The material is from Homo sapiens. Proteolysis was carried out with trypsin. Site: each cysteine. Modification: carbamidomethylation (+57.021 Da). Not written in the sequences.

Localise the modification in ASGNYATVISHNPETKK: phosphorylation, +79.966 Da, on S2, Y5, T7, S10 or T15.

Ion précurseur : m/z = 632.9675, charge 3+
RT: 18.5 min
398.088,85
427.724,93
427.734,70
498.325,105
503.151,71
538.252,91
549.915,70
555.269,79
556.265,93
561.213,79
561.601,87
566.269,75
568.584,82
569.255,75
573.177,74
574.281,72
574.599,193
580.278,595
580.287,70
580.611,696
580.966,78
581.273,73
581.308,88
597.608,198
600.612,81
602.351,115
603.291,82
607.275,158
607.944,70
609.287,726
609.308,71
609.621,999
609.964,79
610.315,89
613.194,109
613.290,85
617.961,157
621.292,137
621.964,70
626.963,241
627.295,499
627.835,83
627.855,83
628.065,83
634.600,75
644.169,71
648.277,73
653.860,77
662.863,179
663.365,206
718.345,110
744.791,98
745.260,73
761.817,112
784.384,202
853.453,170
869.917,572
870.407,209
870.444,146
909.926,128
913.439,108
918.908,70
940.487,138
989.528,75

The ions b5 at 573.177 and y12++ at 662.863 fit Y5 and not T7. Judged by y13++ at 784.384 and y15++ at 869.917, the fit is to Y5 and not to S2. Putting the modification on Y5 matches b5 at 573.177, y12++ at 662.863 and y8 at 940.487; putting it on S10 does not. Modification site Y5, peptide ASGNY[Phospho]ATVISHNPETKK.

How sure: confident, 98%
Peak annotations: 609.621 (y16+++ isotope); 609.287 (y16+++); 580.611 (y15+++ isotope); 580.278 (y15+++); 869.917 (y15++); 627.295 (prec-NH3+++); 626.963 (prec-H2O+++); 663.365 (y12++ isotope); 784.384 (y13++); 662.863 (y12++); 853.453 (y7); 940.487 (y8); 602.351 (y5); 913.439 (y16++); 653.860 (y12-H2O++); 573.177 (b5); 648.277 (b12++); 745.260 (b7)